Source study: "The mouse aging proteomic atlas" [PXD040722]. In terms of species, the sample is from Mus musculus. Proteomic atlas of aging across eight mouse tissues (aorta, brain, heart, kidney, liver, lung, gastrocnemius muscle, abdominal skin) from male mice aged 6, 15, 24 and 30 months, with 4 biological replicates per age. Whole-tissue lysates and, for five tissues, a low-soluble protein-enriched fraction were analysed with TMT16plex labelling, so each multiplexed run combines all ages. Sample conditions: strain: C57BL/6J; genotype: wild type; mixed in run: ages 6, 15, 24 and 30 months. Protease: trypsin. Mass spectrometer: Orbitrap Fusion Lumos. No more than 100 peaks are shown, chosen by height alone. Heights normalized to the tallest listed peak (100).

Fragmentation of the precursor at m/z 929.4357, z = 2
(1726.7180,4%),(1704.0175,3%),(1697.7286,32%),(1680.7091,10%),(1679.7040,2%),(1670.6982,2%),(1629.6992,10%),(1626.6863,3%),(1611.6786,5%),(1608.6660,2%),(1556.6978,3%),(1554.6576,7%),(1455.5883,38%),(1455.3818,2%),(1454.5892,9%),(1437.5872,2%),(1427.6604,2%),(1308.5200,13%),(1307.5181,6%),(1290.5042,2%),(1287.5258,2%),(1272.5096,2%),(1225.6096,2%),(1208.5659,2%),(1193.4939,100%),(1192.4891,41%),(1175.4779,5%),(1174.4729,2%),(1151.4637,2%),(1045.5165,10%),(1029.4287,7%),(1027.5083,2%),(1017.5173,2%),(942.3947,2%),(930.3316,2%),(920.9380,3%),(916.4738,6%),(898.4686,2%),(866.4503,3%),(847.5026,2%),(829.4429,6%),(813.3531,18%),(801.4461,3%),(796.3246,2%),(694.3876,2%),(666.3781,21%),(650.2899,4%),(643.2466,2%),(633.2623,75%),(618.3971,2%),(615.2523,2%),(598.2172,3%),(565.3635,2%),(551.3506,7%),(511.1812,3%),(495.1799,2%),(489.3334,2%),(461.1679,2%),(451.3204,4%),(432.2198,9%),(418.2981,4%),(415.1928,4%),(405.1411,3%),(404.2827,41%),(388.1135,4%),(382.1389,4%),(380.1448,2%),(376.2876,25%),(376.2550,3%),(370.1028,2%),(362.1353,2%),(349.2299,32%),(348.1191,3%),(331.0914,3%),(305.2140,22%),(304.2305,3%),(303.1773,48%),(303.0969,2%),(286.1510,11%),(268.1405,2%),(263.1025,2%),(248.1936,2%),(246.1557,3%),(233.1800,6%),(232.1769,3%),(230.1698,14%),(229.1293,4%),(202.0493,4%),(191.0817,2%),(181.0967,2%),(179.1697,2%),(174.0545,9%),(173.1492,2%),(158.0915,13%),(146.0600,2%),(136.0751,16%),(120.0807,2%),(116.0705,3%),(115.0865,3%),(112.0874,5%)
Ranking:
1) [+304.2071]-VFDYSEYW[+31.9898]EGAR: 0.90
Modified residues: a TMTpro tag on the N-terminus and dioxidation on W8
Formula: C79[13C]7H117N17[15N]2O27
Calculated mass: 1856.8542 Da
Share of listed intensity explained: 53%
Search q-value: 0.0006
Residues whose order the peaks leave open: A11-R12
Marked peaks:
246.1557,y2 +AR
303.1773,y3 +G
432.2198,y4 +E
650.2899,y5 +W[+31.9898]
813.3531,y6 +Y
942.3947,y7 +E
1029.4287,y8 +S
1192.4891,y9 +Y
1307.5181,y10 +D
1454.5892,y11 +F
404.2827,b1 +[+304.2071]-V
551.3506,b2 +F
666.3781,b3 +D
829.4429,b4 +Y
916.4738,b5 +S
1045.5165,b6 +E
158.0915,y1-NH3
229.1293,y2-NH3
286.1510,y3-NH3
415.1928,y4-NH3
633.2623,y5-NH3
796.3246,y6-NH3
1174.4729,y9-H2O
898.4686,b5-H2O
1027.5083,b6-H2O
376.2876,a1
801.4461,a4
1017.5173,a6
263.1025,internal FD
348.1191,internal W[+31.9898]E
362.1353,internal YSE-H2O
380.1448,internal YSE
382.1389,internal YW[+31.9898]
405.1411,internal W[+31.9898]EG
511.1812,internal EYW[+31.9898]
598.2172,internal SEYW[+31.9898]
112.0874,immonium R-NH3
120.0807,immonium F
136.0751,immonium Y
305.2140,cleaved tag